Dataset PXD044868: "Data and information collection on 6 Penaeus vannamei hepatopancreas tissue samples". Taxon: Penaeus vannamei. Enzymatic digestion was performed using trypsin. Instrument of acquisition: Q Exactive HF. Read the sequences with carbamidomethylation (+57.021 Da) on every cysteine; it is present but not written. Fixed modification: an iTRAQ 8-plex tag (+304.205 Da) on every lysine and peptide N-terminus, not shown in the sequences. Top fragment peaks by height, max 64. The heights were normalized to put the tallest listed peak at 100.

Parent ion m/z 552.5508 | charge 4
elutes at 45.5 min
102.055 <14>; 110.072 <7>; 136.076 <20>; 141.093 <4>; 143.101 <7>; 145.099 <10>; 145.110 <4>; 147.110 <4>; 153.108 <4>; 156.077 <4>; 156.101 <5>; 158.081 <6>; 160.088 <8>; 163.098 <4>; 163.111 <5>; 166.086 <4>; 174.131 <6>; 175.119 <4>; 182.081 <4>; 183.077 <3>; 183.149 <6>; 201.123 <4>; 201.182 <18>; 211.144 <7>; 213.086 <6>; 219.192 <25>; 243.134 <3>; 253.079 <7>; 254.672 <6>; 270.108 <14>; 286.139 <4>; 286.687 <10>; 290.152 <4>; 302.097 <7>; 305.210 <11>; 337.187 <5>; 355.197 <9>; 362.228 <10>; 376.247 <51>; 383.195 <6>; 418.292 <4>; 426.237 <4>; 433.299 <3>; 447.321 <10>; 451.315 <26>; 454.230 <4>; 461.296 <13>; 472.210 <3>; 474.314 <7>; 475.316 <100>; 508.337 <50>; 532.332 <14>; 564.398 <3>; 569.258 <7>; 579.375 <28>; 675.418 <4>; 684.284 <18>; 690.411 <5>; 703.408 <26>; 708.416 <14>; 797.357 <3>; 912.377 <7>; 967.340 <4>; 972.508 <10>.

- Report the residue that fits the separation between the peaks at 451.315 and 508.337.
  The two peaks differ by 57.022; this matches glycine (G), residue mass 57.021.

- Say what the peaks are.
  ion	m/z
y1	451.315
y2	508.337
y2(2+)	254.672
y3	579.375
y4	708.416
b1	376.247
b2	475.316
b4	703.408
b7	972.508
y4-H2O	690.411
a2	447.321
a4	675.418
internal-PD	213.086
internal-IE	243.134
internal-PDG	270.108
internal-DGL	286.139
internal-ADD	302.097
internal-PDGLA	454.230
internal-PDGLAD	569.258
immonium E	102.055
cleaved tag	305.210

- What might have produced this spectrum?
  AVPMPDGLADDIEAGK 99%

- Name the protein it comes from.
  Elongation factor 2 (C7M84_017234, A0A423SKS4), residues 594 to 609; the same sequence is also encoded elsewhere (other genes: 2).